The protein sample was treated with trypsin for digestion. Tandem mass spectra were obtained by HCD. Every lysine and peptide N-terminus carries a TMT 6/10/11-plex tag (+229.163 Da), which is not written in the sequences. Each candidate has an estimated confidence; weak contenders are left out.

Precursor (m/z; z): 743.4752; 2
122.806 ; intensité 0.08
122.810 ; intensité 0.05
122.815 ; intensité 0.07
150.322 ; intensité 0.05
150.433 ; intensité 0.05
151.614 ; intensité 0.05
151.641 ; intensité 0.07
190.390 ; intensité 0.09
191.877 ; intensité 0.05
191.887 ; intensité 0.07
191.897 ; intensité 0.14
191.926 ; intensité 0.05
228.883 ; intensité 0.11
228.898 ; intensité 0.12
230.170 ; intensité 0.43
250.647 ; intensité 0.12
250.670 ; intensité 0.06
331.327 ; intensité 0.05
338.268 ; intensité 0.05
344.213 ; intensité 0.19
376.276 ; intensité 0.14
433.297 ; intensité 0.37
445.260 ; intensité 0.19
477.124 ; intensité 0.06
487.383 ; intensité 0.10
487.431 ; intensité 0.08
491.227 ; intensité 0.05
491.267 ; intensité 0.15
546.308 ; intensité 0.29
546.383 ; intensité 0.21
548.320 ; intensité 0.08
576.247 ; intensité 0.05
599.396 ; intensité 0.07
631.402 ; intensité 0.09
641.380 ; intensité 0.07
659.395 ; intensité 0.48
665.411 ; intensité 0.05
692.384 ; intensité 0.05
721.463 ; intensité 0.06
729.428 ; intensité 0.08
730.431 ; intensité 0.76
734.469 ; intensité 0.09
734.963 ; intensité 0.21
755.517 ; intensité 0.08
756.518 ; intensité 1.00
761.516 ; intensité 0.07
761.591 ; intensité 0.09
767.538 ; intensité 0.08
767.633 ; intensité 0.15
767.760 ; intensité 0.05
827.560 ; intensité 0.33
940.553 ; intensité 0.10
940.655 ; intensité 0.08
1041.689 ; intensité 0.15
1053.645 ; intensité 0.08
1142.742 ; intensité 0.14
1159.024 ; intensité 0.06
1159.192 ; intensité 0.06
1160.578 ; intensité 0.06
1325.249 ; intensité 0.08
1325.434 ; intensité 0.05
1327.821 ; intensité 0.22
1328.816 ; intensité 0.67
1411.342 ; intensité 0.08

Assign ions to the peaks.
y_1 +K 376.276; y_2 +G 433.297; y_3 +L 546.383; y_5 +PL 756.518; y_6 +A 827.560; y_8 +TL 1041.689; y_9 +T 1142.742; b_1 +N 344.213; b_2 +T 445.260; b_3 +T 546.308; b_4 +L 659.395; b_5 +A 730.431; b_8 +PLL 1053.645; b_4-H2O 641.380; a_4 631.402; prec-H2O^2 734.469; prec-NH3^2 734.963; intact tag 230.170

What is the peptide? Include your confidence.
NTTLAPLLGK (confident, 99%)

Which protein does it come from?
LTA synthase family protein (CYJ91_03665, A0AAP8J1V3), residues 512 to 521; the same sequence is also encoded elsewhere (other genes: 2).

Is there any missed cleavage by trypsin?
Zero.